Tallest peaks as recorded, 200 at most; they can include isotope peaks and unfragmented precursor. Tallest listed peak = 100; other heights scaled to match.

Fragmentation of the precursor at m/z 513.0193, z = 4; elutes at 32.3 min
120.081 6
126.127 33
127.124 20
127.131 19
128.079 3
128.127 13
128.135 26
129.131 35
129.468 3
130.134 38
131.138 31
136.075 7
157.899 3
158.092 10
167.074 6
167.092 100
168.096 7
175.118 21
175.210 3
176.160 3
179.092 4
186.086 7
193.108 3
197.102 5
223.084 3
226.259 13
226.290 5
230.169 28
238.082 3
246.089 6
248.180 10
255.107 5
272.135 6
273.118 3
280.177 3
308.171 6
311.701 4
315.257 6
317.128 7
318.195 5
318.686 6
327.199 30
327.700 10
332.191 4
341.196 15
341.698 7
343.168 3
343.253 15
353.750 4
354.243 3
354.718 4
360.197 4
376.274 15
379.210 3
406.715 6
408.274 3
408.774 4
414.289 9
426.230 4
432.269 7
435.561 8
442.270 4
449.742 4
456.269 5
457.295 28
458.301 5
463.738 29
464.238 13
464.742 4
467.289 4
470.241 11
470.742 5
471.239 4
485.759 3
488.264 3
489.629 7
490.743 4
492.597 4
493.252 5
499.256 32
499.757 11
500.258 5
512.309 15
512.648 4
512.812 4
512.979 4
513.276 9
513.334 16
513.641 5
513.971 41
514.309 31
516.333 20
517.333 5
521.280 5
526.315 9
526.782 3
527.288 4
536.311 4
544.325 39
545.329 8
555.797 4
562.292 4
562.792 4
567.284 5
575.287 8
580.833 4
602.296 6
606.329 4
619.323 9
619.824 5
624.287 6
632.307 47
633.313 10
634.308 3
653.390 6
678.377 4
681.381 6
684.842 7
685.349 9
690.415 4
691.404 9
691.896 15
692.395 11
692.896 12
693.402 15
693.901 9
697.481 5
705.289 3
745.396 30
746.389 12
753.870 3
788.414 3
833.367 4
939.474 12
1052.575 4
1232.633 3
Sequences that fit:
  [TMT6plex]-LNSHMNALH[Carbamidomethyl]LGSQANR - probable
Modified residues: a TMT 6/10/11-plex tag on the N-terminus and carbamidomethylation on H9 | Formula: C82[13C]4H142N29[15N]O26S | Monoisotopic mass: 2048.0537 Da | Share of listed intensity explained: 56% | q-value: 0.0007 | Residues the ladder does not order: A14-N15
Fragment annotation: reporter = 126.127; reporter = 127.124; reporter = 127.131; reporter = 128.127; reporter = 128.135; reporter = 129.131; reporter = 130.134; reporter = 131.138; y1-NH3 = 158.092; y1 = 175.118; NA internal = 186.086; tag ion = 230.169; MN internal = 246.089; GSQ-H2O internal = 255.107; y2-NH3 = 272.135; GSQ internal = 273.118; LH[Carbamidomethyl]-CO internal = 280.177; LH[Carbamidomethyl] internal = 308.171; a1 = 315.257; MNA internal = 317.128; b4-H2O++ = 332.191; b4++ = 341.196; b4++ isotope = 341.698; y3-NH3 = 343.168; b1 = 343.253; y3 = 360.197; ALH[Carbamidomethyl] internal = 379.210; b5++ = 406.715; b9+++ = 435.561; b2 = 457.295; b2 isotope = 458.301; b6++ = 463.738; b6++ isotope = 464.238; b6++ 2nd isotope = 464.742; y8++ = 470.241; y8++ isotope = 470.742; y8++ 2nd isotope = 471.239; b7-NH3++ = 490.743; NALH[Carbamidomethyl] internal = 493.252; b7++ = 499.256; b7++ isotope = 499.757; b7++ 2nd isotope = 500.258; a3 = 516.333; a3 isotope = 517.333; b12+++ = 521.280; b3-H2O = 526.315; y9++ = 526.782; y9++ isotope = 527.288; b3 = 544.325; b3 isotope = 545.329; b8++ = 555.797; y5 = 575.287; y11++ = 619.323; y11++ isotope = 619.824; y6 = 632.307; y6 isotope = 633.313; a4 = 653.390; b4 = 681.381; y12++ = 684.842; y12++ isotope = 685.349; y7 = 745.396; y8 = 939.474

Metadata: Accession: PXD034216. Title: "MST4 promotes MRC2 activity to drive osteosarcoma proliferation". Sample origin: Homo sapiens. Conditions of this sample: strain: SaOS-2; material: osteosarcoma cells; tmt mix: MST4 overexpression and empty vector control, three replicates each. Digested with trypsin. Instrument: Orbitrap Fusion (fragmentation by HCD).